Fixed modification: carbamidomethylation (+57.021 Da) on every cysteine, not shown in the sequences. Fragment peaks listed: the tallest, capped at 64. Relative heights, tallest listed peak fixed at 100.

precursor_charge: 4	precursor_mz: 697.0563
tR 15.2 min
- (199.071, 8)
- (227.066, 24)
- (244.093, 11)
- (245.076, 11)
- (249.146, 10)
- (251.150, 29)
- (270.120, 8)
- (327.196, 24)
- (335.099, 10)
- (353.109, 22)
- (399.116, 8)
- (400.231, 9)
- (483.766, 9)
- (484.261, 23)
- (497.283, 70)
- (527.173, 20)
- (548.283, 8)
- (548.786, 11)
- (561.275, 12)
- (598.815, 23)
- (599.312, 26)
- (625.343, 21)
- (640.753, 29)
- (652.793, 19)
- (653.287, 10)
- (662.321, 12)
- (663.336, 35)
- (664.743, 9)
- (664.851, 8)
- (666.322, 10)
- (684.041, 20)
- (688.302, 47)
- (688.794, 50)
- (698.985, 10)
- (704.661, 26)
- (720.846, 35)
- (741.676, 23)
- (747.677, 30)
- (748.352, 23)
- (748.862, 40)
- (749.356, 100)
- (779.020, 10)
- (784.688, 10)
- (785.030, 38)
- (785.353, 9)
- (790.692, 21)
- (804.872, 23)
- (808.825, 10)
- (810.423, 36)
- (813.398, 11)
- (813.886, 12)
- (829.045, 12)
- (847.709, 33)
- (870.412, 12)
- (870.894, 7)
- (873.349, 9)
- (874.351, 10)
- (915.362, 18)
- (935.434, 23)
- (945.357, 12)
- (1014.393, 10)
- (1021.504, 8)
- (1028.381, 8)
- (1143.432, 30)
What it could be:
1. EDGNEEDKENQGDETQGQQ(+0.98)PPQRR	30%
2. EDGNEEDKENQGDETQ(+0.98)GQQPPQRR	30%
3. EDGNEEDKENQGDETQGQ(+0.98)QPPQRR	25%
Too few site-determining ions to place the modification firmly.
Observed mass: 2784.196 Da
Identified fragments (top candidate): 227.066 -> b2-H2O | 245.076 -> b2 | 327.196 -> y5^2 | 399.116 -> b4-NH3 | 484.261 -> y8^2 | 527.173 -> b5-H2O | 548.283 -> y9^2 | 598.815 -> y10^2 | 599.312 -> y10^2+i | 663.336 -> y11^2 | 664.743 -> b12-NH3^2 | 666.322 -> y17^3 | 704.661 -> y18^3 | 720.846 -> y12^2 | 747.677 -> y19^3 | 749.356 -> y13^2 | 790.692 -> y20^3 | 804.872 -> y14-NH3^2 | 813.398 -> y14^2 | 847.709 -> y22^3 | 870.412 -> y15^2 | 1028.381 -> b9-H2O

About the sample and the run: The sample was sourced from Homo sapiens. Recorded for this sample: run type: fraction series; strain: Jurkat; material: cell lysate; extract: ubiquitinated peptides (COFRADIC enrichment); method: Q Exactive. Protein digestion was performed with trypsin. Frag. method: HCD.